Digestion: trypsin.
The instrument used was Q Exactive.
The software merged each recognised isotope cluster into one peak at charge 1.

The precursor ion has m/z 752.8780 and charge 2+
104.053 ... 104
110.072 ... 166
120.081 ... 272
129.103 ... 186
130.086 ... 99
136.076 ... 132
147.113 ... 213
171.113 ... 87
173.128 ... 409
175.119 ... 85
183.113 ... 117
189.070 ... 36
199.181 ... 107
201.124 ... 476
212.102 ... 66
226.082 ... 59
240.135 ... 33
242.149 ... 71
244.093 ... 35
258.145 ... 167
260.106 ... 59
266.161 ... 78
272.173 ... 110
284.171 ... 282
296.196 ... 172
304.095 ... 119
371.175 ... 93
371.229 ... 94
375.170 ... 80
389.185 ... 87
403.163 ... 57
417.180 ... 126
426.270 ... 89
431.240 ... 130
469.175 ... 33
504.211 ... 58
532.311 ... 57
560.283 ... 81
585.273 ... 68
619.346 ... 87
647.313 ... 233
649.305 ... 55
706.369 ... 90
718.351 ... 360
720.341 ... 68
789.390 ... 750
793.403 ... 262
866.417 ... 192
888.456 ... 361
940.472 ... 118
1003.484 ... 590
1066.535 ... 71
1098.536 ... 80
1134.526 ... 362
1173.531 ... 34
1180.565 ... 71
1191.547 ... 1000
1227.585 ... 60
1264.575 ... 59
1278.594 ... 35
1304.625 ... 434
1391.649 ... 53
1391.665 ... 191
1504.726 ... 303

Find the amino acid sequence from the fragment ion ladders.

Neutral precursor mass: 1503.741 Da, from m/z 752.8780 at charge 2+.

y ions in order from the C-terminus, measured from water plus a proton (19.018):
y1 147.113: +128.095 = K
y2 284.171: +137.058 = H
y3 431.240: +147.069 = F
y4 560.283: +129.043 = E
y5 647.313: +87.030 = S
y6 718.351: +71.038 = A
y7 789.390: +71.039 = A
y8 888.456: +99.066 = V
y9 1003.484: +115.028 = D
y10 1134.526: +131.042 = M
y11 1191.547: +57.021 = G
y12 1304.625: +113.078 = L/I
y13 1391.665: +87.040 = S
How far from the last y ion to MH+? 113.08 = L/I

b ions: N-terminus first, starting mass one proton (1.007):
b2 201.124: +200.117 = possibly L/I + S, or T + V
b4 371.229: +170.105 = possibly A + V, or G + L/I

Match = ISIGMDVAASEFHK, mass (calc.) = 1503.739 Da. The steps do not tell L from I, so the letters chosen there are not shown by the ladders.

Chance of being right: 0.99
Fragment matches: {"104.053": "immonium M", "110.072": "immonium H", "120.081": "immonium F", "129.103": "y1-H2O", "130.086": "y1-NH3", "147.113": "y1", "171.113": "int(IG)", "173.128": "a2", "183.113": "b2-H2O", "189.070": "int(GM)", "201.124": "b2", "240.135": "int(SIG-H2O)", "242.149": "int(VAA)", "258.145": "int(SIG)", "266.161": "y2-H2O", "284.171": "y2", "296.196": "b3-H2O", "304.095": "int(GMD)", "371.229": "b4", "389.185": "int(SIGM)", "403.163": "int(GMDV)", "417.180": "int(IGMD)", "431.240": "y3", "560.283": "y4", "647.313": "y5", "718.351": "y6", "789.390": "y7", "888.456": "y8", "1003.484": "y9", "1134.526": "y10", "1173.531": "y11-H2O", "1191.547": "y11", "1304.625": "y12", "1391.665": "y13"}